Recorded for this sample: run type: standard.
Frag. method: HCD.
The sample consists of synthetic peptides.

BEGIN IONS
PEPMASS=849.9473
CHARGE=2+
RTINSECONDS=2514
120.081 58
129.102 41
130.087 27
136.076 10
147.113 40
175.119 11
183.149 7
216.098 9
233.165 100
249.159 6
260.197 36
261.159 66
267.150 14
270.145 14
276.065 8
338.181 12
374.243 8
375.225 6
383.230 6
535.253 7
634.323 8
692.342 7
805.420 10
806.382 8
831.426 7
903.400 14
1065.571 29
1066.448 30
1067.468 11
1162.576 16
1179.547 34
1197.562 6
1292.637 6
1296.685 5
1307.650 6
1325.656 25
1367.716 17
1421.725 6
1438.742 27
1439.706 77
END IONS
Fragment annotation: 120.081 is imm F, 129.102 is y(1)-H2O, 130.087 is y(1)-NH3, 136.076 is imm Y, 147.113 is y(1), 233.165 is a(2), 260.197 is y(2), 261.159 is b(2), 276.065 is C(cam)D internal, 374.243 is b(3), 375.225 is y(3), 535.253 is y(4), 634.323 is y(5), 806.382 is y(7), 1065.571 is b(9), 1162.576 is y(10), 1307.650 is b(11)-NH3, 1325.656 is y(11), 1421.725 is y(12)-NH3, 1438.742 is y(12), 1439.706 is b(12)
Sequence: FIIYSIRGDVC(cam)DLK - 0.99
Calculated monoisotopic mass: 1697.8811 Da
Intensity explained: 73%
Order not shown by the fragments: F1-I2, S5-R7, G8-D9